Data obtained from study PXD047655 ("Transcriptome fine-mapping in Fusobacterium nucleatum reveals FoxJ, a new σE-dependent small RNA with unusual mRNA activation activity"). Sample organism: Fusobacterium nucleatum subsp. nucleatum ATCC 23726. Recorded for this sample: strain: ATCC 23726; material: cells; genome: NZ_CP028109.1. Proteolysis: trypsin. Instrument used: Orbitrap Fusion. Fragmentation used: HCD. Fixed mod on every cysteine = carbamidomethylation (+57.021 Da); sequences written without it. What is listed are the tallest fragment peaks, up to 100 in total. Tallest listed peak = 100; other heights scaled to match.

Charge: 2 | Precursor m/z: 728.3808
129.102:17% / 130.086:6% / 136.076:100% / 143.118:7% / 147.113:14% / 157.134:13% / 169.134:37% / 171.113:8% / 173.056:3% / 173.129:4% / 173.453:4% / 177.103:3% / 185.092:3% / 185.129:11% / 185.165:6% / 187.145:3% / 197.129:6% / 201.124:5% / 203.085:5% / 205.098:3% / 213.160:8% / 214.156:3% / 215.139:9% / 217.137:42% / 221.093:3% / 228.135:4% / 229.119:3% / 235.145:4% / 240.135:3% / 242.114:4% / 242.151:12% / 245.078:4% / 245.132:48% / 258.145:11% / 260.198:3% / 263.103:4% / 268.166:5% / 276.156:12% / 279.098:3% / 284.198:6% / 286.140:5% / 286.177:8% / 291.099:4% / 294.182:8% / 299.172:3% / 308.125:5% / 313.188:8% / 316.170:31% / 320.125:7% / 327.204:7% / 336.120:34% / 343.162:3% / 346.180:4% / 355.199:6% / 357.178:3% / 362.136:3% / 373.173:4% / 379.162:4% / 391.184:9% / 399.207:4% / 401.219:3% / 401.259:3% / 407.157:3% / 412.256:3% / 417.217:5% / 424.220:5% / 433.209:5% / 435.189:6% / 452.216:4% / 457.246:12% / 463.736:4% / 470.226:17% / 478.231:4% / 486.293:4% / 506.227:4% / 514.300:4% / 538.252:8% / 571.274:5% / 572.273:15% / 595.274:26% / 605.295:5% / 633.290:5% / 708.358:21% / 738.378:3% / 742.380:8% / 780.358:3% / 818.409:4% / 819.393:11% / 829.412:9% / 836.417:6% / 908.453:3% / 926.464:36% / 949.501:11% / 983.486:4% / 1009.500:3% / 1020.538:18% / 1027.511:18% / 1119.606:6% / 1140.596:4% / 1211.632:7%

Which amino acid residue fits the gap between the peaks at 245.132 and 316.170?
The gap amounts to 71.038; the matching residue is alanine (A) at residue mass 71.037.

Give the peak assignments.
147.11 y_1, 294.18 y_2, 457.25 y_3, 572.27 y_4, 742.38 y_6, 829.41 y_7, 926.46 y_8, 463.74 y_8^2, 1027.51 y_9, 1140.60 y_10, 1211.63 y_11, 245.13 b_2, 316.17 b_3, 129.10 y_1-H2O, 130.09 y_1-NH3, 908.45 y_8-H2O, 1009.50 y_9-H2O, 217.14 a_2, 240.14 int. SGI-H2O, 242.11 int. PSG, 258.15 int. SGI, 268.17 int. AIT-H2O, 286.14 int. TPS, 286.18 int. AIT, 343.16 int. TPSG, 355.20 int. PSGI, 373.17 int. SGID, 417.22 int. MAIT, 470.23 int. PSGID, 633.29 int. PSGIDY, 136.08 Imm-Y

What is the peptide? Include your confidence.
LMAITPSGIDYFK, probability 0.99
Likely co-fragmented peptide: DGYVALQLGFDEK [z=2] - 173.06 b_2, 276.16 y_2, 336.12 b_3, 391.18 y_3, 435.19 b_4, 506.23 b_5, 538.25 y_4, 595.27 y_5, 708.36 y_6, 836.42 y_7, 949.50 y_8, 1020.54 y_9, 1119.61 y_10